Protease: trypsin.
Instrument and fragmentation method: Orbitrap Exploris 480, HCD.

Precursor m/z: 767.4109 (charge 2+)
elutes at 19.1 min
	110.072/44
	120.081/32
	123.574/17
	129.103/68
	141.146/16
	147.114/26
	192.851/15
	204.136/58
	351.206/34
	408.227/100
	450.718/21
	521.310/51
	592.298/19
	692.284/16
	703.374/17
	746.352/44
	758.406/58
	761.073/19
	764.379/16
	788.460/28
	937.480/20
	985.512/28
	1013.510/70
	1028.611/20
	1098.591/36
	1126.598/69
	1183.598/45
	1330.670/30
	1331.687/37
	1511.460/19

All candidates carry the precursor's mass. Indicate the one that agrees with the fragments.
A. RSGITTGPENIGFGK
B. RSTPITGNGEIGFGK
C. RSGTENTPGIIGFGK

RSGTENTPGIIGFGK, listed as C.

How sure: very strong
Interpreted peaks:
| m/z | ion |
|---|---|
| 120.08 | immonium F |
| 129.10 | y1-H2O+ |
| 147.11 | y1+ |
| 204.14 | y2+ |
| 351.21 | y3+ |
| 408.23 | y4+ |
| 450.72 | b9++ |
| 521.31 | y5+ |
| 592.30 | b12++ |
| 746.35 | b7+ |
| 758.41 | p-H2O++ |
| 788.46 | y8+ |
| 985.51 | a10+ |
| 1013.51 | b10+ |
| 1098.59 | a11+ |
| 1126.60 | b11+ |
| 1183.60 | b12+ |
| 1330.67 | b13+ |